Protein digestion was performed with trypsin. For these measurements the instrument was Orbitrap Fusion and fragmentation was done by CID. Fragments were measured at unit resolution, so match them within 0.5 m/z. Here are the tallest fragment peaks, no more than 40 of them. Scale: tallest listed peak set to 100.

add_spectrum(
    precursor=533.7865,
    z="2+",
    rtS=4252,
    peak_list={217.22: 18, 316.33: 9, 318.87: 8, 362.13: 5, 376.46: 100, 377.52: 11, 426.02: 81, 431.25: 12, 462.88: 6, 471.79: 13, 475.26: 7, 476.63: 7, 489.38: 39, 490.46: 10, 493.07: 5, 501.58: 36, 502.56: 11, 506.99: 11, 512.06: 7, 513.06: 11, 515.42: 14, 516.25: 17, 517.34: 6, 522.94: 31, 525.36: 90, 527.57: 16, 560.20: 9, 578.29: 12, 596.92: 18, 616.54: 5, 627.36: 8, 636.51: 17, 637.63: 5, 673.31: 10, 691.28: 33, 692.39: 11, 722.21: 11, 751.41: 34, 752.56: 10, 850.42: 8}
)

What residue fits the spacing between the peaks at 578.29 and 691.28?
Gap of 112.99 observed, consistent with residue mass 113.08 for leucine or isoleucine (L/I).

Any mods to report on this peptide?
Yep: oxidation on M5 and a TMT 6/10/11-plex tag on K7.

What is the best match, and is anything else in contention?
SEVDM(ox)LK(tmt)
Probability: 0.99

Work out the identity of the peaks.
[(217.22, "b2"), (316.33, "b3"), (376.46, "y1 or y4²⁺"), (426.02, "y5²⁺"), (431.25, "b4"), (489.38, "y2"), (490.46, "y2 isotope"), (560.20, "b5-H2O"), (578.29, "b5"), (636.51, "y3"), (637.63, "y3 isotope"), (673.31, "b6-H2O"), (691.28, "b6"), (692.39, "b6 isotope"), (751.41, "y4"), (752.56, "y4 isotope"), (850.42, "y5")]

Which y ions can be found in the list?
y2, y3, y4 and y5.

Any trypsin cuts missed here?
None present.

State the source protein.
Annexin A2 (Anxa2, P07356), residues 296 to 302.